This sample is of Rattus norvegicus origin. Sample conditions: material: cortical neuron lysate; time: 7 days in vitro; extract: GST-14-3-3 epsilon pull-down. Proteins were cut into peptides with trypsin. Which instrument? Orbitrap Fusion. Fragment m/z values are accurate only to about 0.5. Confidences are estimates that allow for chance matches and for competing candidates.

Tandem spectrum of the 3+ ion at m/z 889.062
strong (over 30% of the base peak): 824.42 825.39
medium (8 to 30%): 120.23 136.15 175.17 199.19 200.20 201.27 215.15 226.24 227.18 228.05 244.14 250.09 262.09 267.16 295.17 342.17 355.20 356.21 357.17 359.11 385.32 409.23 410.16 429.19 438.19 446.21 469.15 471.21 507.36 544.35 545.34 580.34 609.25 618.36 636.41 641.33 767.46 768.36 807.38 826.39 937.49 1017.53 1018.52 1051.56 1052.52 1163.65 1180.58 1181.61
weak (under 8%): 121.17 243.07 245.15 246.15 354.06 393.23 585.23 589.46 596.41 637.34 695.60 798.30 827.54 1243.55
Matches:
* FFNYC[Carbamidomethyl]GLDPEELENLGMENFAR, confident, 99%
Modified residues: carbamidomethylation on C5; Monoisotopic mass: 2664.1625 Da; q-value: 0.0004; Taxon: Rattus norvegicus
Annotated peaks: imm Y (136.15), y1 (175.17), a2 (267.16), b2 (295.17), y3 (393.23), b3 (409.23), y4 (507.36), a4 (544.35), y5-H2O (618.36), y5 (636.41), y5 13C (637.34), y6 (767.46), y7-NH3 (807.38), y7 (824.42), y7 13C (825.39), y8 (937.49), b8 (1017.53), b8 13C (1018.52), y9 (1051.56), y9 13C (1052.52), y10 (1180.58), y10 13C (1181.61), b10 (1243.55)